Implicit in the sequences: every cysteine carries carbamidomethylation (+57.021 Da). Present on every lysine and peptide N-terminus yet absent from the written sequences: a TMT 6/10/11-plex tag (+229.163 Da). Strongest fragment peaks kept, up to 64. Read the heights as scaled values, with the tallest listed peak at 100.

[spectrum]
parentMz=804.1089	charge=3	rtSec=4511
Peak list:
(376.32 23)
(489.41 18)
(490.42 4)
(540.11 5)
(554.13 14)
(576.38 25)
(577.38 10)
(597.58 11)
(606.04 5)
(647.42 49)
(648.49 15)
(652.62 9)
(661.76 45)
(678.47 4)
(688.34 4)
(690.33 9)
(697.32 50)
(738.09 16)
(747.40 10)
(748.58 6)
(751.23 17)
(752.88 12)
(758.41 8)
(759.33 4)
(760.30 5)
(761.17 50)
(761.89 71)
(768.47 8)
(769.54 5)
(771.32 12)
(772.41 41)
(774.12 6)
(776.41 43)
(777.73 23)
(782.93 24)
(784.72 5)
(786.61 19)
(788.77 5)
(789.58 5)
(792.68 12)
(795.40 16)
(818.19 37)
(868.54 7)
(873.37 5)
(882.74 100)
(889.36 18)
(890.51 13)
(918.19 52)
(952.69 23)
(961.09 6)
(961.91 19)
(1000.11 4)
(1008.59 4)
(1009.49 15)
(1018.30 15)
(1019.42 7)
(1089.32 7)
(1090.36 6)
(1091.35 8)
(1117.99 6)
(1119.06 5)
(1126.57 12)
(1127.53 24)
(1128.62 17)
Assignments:
376.32: y1
489.41: y2 or b4++
554.13: b5++
576.38: y3
577.38: y3 iso1
597.58: b6++
647.42: y4
648.49: y4 iso1
661.76: b7++
697.32: b8++
752.88: b9-NH3++ or b9-H2O++
758.41: y5-H2O
759.33: y5-H2O iso1
761.17: b9++
776.41: y5
818.19: b10++
882.74: b11++
918.19: b12++
952.69: b13-H2O++
961.91: b13++
1009.49: b14-NH3++ or b14-H2O++
1018.30: b14++
Sequence: TKCEESQAELEASLK, high
Modifications: only the fixed ones
Mass error: +0.8 ppm
Source protein: Myosin-3 (MYH3, P11055)
Residues: 1459-1473
Residues the ladder does not order: T1-E5

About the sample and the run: Sample origin: Homo sapiens. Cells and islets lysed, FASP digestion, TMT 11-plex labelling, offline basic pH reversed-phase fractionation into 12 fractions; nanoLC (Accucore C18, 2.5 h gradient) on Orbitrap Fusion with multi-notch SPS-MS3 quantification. Sample details: run type: fraction series; material: hiPSC-derived pancreatic endocrine cells and adult pancreatic islets (mixed in TMT pool); extract: basic pH reversed-phase peptide fraction. Cleaved with trypsin. Fragmentation was carried out by CID, with Orbitrap Fusion as the instrument. Expect fragment mass errors of up to 0.5 m/z.